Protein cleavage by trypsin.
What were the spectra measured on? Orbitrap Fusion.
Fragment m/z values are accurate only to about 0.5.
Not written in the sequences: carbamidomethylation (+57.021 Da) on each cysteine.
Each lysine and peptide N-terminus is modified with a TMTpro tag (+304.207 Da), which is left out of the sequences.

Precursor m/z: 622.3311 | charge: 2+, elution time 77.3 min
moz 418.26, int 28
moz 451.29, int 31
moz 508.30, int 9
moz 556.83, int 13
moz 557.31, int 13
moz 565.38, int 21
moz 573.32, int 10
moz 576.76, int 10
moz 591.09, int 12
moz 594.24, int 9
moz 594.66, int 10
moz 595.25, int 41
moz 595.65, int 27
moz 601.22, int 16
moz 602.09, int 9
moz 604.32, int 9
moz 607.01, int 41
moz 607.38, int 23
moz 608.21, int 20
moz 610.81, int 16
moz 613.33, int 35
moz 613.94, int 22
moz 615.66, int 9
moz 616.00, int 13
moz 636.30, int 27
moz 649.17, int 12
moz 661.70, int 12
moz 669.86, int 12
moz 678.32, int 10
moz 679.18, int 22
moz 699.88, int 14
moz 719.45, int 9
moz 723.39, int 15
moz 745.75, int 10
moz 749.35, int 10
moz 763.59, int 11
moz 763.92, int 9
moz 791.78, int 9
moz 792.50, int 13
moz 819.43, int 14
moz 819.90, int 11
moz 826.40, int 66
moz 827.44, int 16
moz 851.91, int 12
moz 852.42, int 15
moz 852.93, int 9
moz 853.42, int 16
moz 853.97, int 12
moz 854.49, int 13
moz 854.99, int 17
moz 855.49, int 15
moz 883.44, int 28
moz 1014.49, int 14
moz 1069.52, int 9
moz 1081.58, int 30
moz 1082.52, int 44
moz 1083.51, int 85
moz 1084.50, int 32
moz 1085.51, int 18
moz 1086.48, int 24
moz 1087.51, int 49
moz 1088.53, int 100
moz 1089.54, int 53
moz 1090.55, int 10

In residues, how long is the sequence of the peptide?
Number of residues: 7.

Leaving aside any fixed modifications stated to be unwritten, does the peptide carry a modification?
None to report.

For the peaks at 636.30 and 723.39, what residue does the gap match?
Delta = 87.09; match: serine (S) (residue mass 87.03).

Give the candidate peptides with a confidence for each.
LFASCWR
Posterior probability: 99%

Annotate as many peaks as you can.
b1: 418.26
b2: 565.38
y4: 608.21
prec-18^2: 613.33
b3: 636.30
y5: 679.18
b4: 723.39
y6: 826.40
y6+i: 827.44
b5: 883.44
b6: 1069.52

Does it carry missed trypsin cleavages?
None.